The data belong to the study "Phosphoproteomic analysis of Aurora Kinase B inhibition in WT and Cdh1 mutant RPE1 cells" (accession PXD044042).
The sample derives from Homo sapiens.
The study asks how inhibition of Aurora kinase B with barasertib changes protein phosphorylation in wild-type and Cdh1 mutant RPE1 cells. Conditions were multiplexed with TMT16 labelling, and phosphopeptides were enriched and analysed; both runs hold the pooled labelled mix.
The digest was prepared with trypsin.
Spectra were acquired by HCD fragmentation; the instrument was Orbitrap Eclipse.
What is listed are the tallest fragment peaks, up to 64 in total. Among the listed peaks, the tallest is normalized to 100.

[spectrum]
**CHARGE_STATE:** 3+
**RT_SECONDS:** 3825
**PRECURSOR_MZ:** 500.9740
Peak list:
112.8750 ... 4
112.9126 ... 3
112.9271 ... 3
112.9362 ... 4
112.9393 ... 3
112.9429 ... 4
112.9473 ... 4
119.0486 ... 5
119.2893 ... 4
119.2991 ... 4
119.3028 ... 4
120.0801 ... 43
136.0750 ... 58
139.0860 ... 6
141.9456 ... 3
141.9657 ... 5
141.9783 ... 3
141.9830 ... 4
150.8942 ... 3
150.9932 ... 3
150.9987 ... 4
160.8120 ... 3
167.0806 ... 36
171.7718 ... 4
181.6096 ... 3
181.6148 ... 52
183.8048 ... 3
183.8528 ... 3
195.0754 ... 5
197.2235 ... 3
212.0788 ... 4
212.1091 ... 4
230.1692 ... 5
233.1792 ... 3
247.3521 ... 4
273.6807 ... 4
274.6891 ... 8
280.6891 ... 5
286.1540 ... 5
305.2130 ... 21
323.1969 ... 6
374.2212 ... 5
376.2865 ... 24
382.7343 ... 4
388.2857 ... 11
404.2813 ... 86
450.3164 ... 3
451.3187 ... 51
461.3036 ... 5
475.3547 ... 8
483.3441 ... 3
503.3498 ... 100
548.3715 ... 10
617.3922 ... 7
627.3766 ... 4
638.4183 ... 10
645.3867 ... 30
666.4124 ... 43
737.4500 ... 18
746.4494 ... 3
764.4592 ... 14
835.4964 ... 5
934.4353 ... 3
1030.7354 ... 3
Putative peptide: (tmtpro)-VVYAFS(-h2o)PK(tmtpro), very likely, 90%
Calculated mass: 1499.8997 Da
Bond coverage: 7 of 7
Interpreted peaks: b2 (503.35) | b1 (404.28) | Y immonium (136.08) | y1 (451.32) | b3 (666.41) | F immonium (120.08) | int(S(-h2o)P) (167.08) | a1 (376.29) | cleaved tag (305.21) | b4 (737.45) | y4 (764.46) | a3 (638.42) | y2 (548.37) | y2 2+ (274.69) | a2 (475.35) | y3 (617.39) | int(S(-h2o)P-CO) (139.09) | y5 (835.50) | y4-NH3 2+ (374.22) | y4 2+ (382.73) | y4-H2O (746.45)